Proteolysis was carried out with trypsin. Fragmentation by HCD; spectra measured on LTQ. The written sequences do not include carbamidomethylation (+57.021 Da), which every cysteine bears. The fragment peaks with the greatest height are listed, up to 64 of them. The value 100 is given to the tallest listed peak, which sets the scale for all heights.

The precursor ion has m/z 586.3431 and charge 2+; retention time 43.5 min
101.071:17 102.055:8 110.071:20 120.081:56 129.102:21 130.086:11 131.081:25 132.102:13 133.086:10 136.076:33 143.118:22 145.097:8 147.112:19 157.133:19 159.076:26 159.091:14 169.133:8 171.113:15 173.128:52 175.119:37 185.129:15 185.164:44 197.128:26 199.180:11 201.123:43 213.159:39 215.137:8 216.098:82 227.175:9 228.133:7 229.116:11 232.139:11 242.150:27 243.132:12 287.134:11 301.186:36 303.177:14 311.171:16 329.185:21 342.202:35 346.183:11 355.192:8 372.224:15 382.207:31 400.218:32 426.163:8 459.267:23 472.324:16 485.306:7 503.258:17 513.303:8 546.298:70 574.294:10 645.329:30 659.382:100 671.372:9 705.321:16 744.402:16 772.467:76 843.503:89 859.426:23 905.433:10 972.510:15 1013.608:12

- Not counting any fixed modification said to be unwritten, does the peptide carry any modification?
  Negative.

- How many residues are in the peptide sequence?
  Peptide length = 12 residues.

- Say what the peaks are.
  y1 +R (175.119), y2 +G (232.139), y3 +N (346.183), y4 +L (459.267), y5 +S (546.298), y6 +L (659.382), y7 +I (772.467), y8 +A (843.503), y10 +GL (1013.608), b2 +SA (159.076), b3 +G (216.098), b4 +L (329.185), b5 +A (400.218), b6 +I (513.303), b4-H2O (311.171), b5-H2O (382.207), a2 (131.081), a4 (301.186), a5 (372.224), a6 (485.306), internal GL-CO (143.118), internal LA-CO (157.133), internal GL (171.113), internal LA (185.129), internal IL-CO (199.180), internal IL (227.175), internal LN (228.133), internal AGL (242.150)

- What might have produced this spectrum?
  SAGLAILSLNGR 99%
Probable second peptide in the scan: SLLDVADNLGR, 2+, precursor 586.82. Ions: b2 (201.123), y5 (574.294), y6 (645.329), y7 (744.402), y8 (859.426), y9 (972.510)